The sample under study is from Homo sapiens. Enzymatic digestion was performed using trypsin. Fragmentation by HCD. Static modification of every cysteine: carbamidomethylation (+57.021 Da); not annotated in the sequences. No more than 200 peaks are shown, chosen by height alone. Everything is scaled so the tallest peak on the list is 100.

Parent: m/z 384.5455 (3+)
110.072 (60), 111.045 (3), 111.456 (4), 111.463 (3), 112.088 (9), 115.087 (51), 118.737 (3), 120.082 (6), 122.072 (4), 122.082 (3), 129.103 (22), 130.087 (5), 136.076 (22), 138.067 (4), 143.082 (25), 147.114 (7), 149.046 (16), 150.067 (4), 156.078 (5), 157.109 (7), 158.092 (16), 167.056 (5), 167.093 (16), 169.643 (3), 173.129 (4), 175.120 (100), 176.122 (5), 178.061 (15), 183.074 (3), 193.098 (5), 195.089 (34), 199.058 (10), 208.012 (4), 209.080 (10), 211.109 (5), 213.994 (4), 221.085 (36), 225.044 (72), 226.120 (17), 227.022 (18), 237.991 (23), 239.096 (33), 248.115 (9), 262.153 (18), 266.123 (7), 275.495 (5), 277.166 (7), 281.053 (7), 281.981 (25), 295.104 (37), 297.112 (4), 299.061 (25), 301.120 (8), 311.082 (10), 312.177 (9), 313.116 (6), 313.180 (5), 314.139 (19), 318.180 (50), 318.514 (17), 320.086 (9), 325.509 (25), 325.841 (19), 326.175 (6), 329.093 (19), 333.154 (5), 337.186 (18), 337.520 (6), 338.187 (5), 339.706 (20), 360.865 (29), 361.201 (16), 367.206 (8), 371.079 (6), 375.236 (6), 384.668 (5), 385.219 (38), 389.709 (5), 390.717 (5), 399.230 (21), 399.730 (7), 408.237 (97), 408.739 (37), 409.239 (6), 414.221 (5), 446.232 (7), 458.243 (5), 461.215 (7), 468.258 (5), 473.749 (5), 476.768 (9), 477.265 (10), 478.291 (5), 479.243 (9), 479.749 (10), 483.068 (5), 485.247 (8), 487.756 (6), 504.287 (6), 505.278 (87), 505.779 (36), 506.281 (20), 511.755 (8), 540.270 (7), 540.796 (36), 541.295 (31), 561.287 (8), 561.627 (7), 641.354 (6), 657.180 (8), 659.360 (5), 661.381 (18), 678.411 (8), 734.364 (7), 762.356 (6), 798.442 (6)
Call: AAGHHSLFRR [secure]
Modified residues: none; Formula: C50H78N20O12; Calculated mass: 1150.6108 Da; Backbone bonds with an ion: 7 of 9; Source protein: Phosphoethanolamine/phosphocholine phosphatase (PHOSPHO1, Q8TCT1); Residues: 135-144; Organism: Homo sapiens
Peak annotations: 110.07: immonium H, 112.09: immonium R-NH3, 115.09: a2, 120.08: immonium F, 143.08: b2, 157.11: y1-H2O, 158.09: y1-NH3, 175.12: y1, 176.12: y1 iso1, 318.18: y7+++, 318.51: y7+++ iso1, 337.19: y8+++, 337.52: y8+++ iso1, 338.19: internal-HSL, 339.71: y5++, 360.87: y9+++, 361.20: y9+++ iso1, 399.23: y6-H2O++, 399.73: y6-H2O++ iso1, 408.24: y6++, 408.74: y6++ iso1, 409.24: y6++ iso2, 468.26: y7-NH3++, 476.77: y7++, 478.29: y3, 505.28: y8++, 505.78: y8++ iso1, 506.28: y8++ iso2, 540.80: y9++, 541.30: y9++ iso1, 661.38: y5-NH3, 678.41: y5, 798.44: y6-NH3